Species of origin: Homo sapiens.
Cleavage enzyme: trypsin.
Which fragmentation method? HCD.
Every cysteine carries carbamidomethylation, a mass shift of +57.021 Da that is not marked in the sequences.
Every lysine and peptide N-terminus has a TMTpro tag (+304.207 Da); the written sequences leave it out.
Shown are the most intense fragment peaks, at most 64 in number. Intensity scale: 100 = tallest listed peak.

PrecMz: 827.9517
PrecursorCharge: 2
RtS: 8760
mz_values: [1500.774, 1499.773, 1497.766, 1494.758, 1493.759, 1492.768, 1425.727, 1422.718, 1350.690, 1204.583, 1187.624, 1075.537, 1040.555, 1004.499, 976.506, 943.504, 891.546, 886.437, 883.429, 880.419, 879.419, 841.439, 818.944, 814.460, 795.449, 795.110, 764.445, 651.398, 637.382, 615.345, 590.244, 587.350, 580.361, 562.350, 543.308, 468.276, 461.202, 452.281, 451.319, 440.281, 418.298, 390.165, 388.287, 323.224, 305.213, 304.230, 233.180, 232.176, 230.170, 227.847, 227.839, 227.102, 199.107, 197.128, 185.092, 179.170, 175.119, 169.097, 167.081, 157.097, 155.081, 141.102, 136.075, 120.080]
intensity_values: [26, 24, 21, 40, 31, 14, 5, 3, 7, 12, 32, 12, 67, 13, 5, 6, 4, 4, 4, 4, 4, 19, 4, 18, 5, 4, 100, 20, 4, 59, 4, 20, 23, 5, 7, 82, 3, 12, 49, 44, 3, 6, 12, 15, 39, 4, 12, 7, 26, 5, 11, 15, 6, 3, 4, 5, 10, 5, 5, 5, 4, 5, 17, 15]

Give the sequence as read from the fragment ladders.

The precursor at m/z 827.9517, charge 2+, has a neutral mass of 1653.889 Da.

y-ion ladder, read starting at the C-terminus, from H2O plus a proton (19.018):
y1 451.319: +432.301 = K(+304.21)
y2 580.361: +129.042 = E
y3 651.398: +71.037 = A
y4 814.460: +163.062 = Y
y5 943.504: +129.044 = E
y6 1040.555: +97.051 = P
y7 1187.624: +147.069 = F
Going from the last y ion to the whole peptide (MH+): 467.27 = Y with the terminal +304.21

b ladder as read from the N-terminus, with a proton (1.007) as the base:
b1 468.276: +467.269 = Y with the terminal +304.21
b2 615.345: +147.069 = F
b4 841.439: +226.094 = a gap that may be E + P (this step gives no order)
b5 1004.499: +163.060 = Y
b6 1075.537: +71.038 = A
b7 1204.583: +129.046 = E
Taking water and the last b ion from MH+ leaves 432.30 = K(+304.21)

Matched peptide: YFPEYAEK. Calculated mass: 1653.890 Da.

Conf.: 99%
Identified fragments: 120.080 is immonium F; 136.075 is immonium Y; 199.107 is PE-CO internal; 227.102 is PE internal; 305.213 is tag ion; 390.165 is PEY internal; 440.281 is a1; 451.319 is y1; 461.202 is PEYA internal; 468.276 is b1; 562.350 is y2-H2O; 580.361 is y2; 587.350 is a2; 590.244 is PEYAE internal; 615.345 is b2; 651.398 is y3; 814.460 is y4; 818.944 is precursor-H2O^2+; 841.439 is b4; 943.504 is y5; 976.506 is a5; 1004.499 is b5; 1040.555 is y6; 1075.537 is b6; 1187.624 is y7; 1204.583 is b7